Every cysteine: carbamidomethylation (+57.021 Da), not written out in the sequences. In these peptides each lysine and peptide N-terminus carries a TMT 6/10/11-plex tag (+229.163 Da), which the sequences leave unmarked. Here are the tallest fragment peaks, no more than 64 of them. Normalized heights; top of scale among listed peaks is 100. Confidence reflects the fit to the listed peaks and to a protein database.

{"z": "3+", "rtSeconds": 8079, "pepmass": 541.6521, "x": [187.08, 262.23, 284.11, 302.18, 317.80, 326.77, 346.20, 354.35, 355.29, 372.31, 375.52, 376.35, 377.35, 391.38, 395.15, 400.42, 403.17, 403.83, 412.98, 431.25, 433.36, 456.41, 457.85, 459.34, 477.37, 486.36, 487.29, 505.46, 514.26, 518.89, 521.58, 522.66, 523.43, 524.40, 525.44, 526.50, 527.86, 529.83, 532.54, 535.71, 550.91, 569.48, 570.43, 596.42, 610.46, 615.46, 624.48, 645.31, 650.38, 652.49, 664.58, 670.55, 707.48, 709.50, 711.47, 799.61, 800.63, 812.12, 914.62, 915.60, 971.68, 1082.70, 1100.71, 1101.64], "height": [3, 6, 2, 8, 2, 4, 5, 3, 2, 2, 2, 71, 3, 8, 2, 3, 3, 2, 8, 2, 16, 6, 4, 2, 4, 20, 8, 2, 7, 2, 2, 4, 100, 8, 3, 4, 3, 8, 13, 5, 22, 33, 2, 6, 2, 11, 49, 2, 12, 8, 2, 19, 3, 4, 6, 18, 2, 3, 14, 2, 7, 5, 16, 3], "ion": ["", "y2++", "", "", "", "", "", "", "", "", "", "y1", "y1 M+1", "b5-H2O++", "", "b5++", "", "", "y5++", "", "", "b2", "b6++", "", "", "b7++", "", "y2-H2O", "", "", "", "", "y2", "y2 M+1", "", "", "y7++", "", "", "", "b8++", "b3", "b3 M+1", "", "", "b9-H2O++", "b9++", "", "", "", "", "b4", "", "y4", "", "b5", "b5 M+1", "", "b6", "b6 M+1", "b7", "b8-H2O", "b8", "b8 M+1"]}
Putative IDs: {"IIITEDGEFK": 0.99}
Modifications: only the fixed ones | Precursor error: +0.7 ppm | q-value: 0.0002 | Protein's organism: Homo sapiens | Stretches of unproven order: I1-I2

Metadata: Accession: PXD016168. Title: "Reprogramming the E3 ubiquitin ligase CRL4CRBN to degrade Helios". Organism of origin: Homo sapiens. Experimental condition: run type: fraction series; strain: Jurkat; material: cells; health: T-cell acute lymphoblastic leukemia cell line; time: 4 hours; tmt channels: vehicle (DMSO) x3, ALV1 1 µM, ALV2 1 µM; fraction: 18. Digested with trypsin. The peptide ions were fragmented by CID; the mass spectrometer was Orbitrap Fusion Lumos. Low-resolution MS/MS; allow 0.5 m/z on fragment masses.